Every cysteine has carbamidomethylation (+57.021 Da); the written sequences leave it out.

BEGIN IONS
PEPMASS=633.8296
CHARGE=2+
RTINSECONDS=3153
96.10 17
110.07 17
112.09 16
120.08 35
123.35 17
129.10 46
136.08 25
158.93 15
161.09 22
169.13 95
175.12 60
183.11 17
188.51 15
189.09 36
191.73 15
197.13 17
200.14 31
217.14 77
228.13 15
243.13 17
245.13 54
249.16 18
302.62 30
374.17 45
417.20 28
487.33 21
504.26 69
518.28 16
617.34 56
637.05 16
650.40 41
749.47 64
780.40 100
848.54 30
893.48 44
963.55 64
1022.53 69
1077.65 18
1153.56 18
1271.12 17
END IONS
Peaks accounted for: y1+ = 175.12 | y4+ = 504.26 | y5+ = 617.34 | y6+ = 780.40 | y7+ = 893.48 | y8+ = 1022.53 | y9+ = 1153.56 | b2+ = 245.13 | b3+ = 374.17 | a2+ = 217.14 | internal EL = 243.13 | R-NH3 immonium = 112.09 | Y immonium = 136.08
Peptide: LMELYLSQNR (very high)
Modified residues: none; Molecular formula: C55H91N15O17S; Calculated mass: 1265.6438 Da; Error: +0.7 ppm; Share of listed intensity explained: 46%; Bond coverage: 7 of 9; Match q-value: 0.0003; Stretches of unproven order: S7-N9

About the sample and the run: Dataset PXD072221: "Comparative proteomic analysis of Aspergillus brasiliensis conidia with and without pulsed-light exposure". The biological source of the sample is Aspergillus brasiliensis CBS 101740. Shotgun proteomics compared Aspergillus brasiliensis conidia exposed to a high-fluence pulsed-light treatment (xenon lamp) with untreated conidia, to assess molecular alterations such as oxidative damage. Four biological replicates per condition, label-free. Sample details: strain: CBS 101740; material: conidia; treatment: pulsed light; dose: 1.24 J/cm2. The proteins were cleaved with trypsin. For these measurements the instrument was Q Exactive HF.